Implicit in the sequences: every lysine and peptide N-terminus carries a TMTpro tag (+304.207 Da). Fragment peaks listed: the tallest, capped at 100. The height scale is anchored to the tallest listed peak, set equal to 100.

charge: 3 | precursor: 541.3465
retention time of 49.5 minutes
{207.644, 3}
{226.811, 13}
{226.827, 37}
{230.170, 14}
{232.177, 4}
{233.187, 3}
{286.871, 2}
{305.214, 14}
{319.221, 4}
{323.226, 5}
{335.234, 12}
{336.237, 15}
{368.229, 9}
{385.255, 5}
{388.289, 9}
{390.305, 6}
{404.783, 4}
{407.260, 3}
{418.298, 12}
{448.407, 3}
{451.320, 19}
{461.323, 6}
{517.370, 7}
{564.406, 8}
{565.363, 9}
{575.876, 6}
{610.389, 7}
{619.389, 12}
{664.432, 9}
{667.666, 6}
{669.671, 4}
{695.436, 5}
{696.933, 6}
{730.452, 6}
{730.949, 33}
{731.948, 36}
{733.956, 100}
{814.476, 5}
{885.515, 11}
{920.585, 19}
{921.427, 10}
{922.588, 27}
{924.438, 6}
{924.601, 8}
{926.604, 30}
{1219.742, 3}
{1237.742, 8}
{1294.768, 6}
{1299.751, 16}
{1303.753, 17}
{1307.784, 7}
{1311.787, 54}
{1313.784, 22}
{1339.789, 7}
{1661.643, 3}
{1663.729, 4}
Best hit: KALTQSPLR (very likely, 90%)
Theoretical neutral mass: 1621.0172 Da | Explained intensity: 11% | Bonds covered: 5 of 8 | Order taken from the database: T4-Q5, P7-R9
Ions assigned: 305.214 (intact tag), 368.229 (y3-NH3), 385.255 (y3), 404.783 (b2++), 461.323 (b3++), 575.876 (b5++), 610.389 (b6-H2O++), 619.389 (b6++), 814.476 (y7), 885.515 (y8)

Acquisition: The peptides come from proteins digested with trypsin. Instrument = Orbitrap Fusion Lumos.